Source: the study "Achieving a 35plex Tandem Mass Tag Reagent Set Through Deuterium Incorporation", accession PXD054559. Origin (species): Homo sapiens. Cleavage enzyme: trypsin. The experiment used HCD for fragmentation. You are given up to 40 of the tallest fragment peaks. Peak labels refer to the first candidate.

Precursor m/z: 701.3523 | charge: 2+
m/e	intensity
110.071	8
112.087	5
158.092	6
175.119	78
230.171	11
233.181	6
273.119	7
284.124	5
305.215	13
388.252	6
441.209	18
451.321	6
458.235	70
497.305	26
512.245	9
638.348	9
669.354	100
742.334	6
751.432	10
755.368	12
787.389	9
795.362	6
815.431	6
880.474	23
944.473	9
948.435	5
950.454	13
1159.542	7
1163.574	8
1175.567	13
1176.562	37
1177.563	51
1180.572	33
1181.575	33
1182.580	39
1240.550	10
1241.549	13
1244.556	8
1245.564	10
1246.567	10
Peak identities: 175.119 y1 | 458.235 y4 | 787.389 y7 | 950.454 y8 | 815.431 b4 | 944.473 b5 | 158.092 y1-17 | 273.119 y2-17 | 441.209 y4-17 | 638.348 b3-64 | 751.432 b4-64 | 880.474 b5-64 | 669.354 precursor-64^2 | 284.124 int. PAD | 112.087 immonium R-17 | 305.215 whole tag
Interpretation: (+304.21)-M(+15.99)YSIEPADR (99%)
Modified residues: a TMTpro tag on the N-terminus and oxidation on M1; Intensity explained: 50%; Bond coverage: 5 of 8; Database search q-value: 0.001; Protein match: Ubiquitin-like modifier-activating enzyme 6 (UBA6, A0AVT1); Residues: 872-880; Protein's organism: Homo sapiens; Measured neutral mass: 1400.690 Da